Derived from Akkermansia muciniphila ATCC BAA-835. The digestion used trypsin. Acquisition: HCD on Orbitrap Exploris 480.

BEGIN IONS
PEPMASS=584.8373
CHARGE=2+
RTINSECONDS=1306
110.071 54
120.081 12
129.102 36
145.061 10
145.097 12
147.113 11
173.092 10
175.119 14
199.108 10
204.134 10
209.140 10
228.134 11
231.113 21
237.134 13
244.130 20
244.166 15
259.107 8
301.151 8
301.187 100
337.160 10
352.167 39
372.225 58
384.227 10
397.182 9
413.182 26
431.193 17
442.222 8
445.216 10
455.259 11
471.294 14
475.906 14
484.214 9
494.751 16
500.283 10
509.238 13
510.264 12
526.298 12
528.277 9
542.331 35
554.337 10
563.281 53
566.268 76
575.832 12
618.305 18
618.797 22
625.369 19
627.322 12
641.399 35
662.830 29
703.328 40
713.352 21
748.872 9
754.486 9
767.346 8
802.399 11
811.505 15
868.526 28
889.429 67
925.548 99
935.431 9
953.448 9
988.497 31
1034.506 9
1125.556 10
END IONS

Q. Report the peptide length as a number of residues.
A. The peptide has 14 residues.

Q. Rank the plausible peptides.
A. SGVGGGLVAVAPGK [0.99]

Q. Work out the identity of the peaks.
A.
* 301.19 = y3+
* 925.55 = y11+
* 372.23 = y4+
* 129.10 = y1-H2O+
* 542.33 = y6+
* 641.40 = y7+
* 868.53 = y10+
* 244.13 = b3+
* 811.51 = y9+
* 471.29 = y5+
* 575.83 = p-H2O++
* 510.26 = b7-H2O+
* 147.11 = y1+
* 228.13 = internal GGL
* 500.28 = a7+
* 204.13 = y2+
* 145.06 = b2+
* 528.28 = b7+
* 754.49 = y8+
* 397.18 = b6-H2O+
* 301.15 = b4+

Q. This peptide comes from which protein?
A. Glutaminase (glsA, B2UL96), residues 263 to 276.

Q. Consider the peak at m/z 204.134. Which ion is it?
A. m/z 204.134 is labelled y2+, which refers to the last 2 residues (GK), charge 1+.